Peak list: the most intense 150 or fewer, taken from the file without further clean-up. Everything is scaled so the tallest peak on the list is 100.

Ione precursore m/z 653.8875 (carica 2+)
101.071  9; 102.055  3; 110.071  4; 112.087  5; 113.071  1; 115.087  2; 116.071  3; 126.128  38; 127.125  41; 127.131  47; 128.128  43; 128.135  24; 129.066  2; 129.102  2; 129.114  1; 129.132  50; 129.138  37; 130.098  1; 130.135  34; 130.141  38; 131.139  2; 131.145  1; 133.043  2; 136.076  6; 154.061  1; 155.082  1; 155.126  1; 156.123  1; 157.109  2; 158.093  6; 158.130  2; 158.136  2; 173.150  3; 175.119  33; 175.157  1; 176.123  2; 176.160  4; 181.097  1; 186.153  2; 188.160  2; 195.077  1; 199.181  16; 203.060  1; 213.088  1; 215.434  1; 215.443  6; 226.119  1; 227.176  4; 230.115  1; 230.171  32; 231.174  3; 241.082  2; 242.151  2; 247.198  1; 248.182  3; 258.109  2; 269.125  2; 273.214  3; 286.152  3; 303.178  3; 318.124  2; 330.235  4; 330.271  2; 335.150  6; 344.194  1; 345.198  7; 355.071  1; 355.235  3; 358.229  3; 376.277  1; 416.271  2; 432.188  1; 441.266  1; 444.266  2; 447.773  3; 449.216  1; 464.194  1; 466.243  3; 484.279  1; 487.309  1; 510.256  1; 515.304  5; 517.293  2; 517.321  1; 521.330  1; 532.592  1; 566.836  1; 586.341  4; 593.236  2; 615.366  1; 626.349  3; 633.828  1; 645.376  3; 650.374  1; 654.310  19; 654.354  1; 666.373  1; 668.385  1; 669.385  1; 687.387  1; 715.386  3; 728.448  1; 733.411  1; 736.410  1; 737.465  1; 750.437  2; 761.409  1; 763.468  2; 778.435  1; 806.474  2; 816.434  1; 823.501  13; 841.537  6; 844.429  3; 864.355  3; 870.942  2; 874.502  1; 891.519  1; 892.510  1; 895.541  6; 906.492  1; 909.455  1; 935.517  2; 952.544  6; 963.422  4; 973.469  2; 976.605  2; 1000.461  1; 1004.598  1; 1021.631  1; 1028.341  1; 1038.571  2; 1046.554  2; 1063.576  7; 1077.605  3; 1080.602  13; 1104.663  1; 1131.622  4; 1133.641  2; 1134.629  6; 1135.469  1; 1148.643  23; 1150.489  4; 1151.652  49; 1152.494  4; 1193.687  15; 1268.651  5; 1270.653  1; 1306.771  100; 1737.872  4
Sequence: LLQEK[TMT6plex]YQR - very high, 99%
Formula: C56[13C]4H100N15[15N]O16; Precursor error: -0.3 ppm; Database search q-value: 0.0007
Peak assignments: 101.071 (Imm-Q); 102.055 (Imm-E); 112.087 (Imm-R-NH3); 126.128 (reporter); 127.125 (reporter); 127.131 (reporter); 128.128 (reporter); 128.135 (reporter); 129.114 (Imm-R); 129.132 (reporter); 129.138 (reporter); 130.135 (reporter); 130.141 (reporter); 131.139 (reporter); 131.145 (reporter); 136.076 (Imm-Y); 157.109 (y1-H2O); 158.093 (y1-NH3); 175.119 (y1); 176.123 (y1+i); 199.181 (a2); 227.176 (b2); 230.171 (tag ion); 231.174 (tag ion+i); 286.152 (y2-NH3); 303.178 (y2); 355.235 (b3); 449.216 (y3-NH3); 466.243 (y3); 484.279 (b4); 566.836 (b7^2); 615.366 (int. QEK[TMT6plex]); 645.376 (prec-NH3^2); 650.374 (int. EK[TMT6plex]Y); 728.448 (int. LQEK[TMT6plex]); 778.435 (int. QEK[TMT6plex]Y); 806.474 (y4-NH3); 823.501 (y4); 841.537 (b5); 935.517 (y5-NH3); 952.544 (y5); 976.605 (a6); 1004.598 (b6); 1063.576 (y6-NH3); 1080.602 (y6); 1193.687 (y7); 1306.771 (prec)

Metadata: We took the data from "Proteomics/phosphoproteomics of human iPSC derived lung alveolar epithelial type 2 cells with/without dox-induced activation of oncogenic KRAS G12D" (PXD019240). Species of origin: Homo sapiens. Recorded for this sample: strain: iPSC line with NKX2-1 GFP and SFTPC tdTomato reporters; material: iPSC-derived alveolar epithelial type 2 cells; genotype: doxycycline-inducible KRAS G12D in AAVS1; extract: whole proteome; tmt mix: doxycycline vs vehicle. Peptides were produced with trypsin as the protease. The instrument was Q Exactive HF-X. The peak lists were processed by MaxQuant, which moves fragments of known charge to their 1+ m/z.